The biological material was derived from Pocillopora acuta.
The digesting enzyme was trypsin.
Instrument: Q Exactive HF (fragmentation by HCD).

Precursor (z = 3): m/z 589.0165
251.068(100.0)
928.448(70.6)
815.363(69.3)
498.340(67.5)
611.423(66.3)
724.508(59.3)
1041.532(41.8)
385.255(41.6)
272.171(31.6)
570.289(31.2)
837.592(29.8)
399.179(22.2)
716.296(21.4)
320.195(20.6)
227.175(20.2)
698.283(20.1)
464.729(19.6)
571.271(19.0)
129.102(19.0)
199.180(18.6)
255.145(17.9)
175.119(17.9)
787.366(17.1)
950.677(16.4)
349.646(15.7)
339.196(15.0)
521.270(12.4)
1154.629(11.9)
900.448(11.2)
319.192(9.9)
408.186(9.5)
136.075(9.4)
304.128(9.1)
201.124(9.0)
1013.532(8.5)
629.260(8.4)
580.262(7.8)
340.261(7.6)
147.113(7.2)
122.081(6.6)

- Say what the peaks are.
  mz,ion
175.119,y1
199.180,int(LL-CO)
227.175,int(LL)
255.145,y2-NH3
272.171,y2
340.261,int(LLL)
349.646,b7-H2O(2+)
385.255,y3
399.179,b8-H2O(2+)
408.186,b8(2+)
464.729,b9(2+)
498.340,y4
521.270,b10(2+)
611.423,y5
629.260,b6
698.283,b7-H2O
716.296,b7
724.508,y6
787.366,a8
815.363,b8
837.592,y7
900.448,a9
928.448,b9
950.677,y8
1013.532,a10
1041.532,b10

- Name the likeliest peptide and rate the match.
  - RGGDNESVLLLLLIPR (0.99)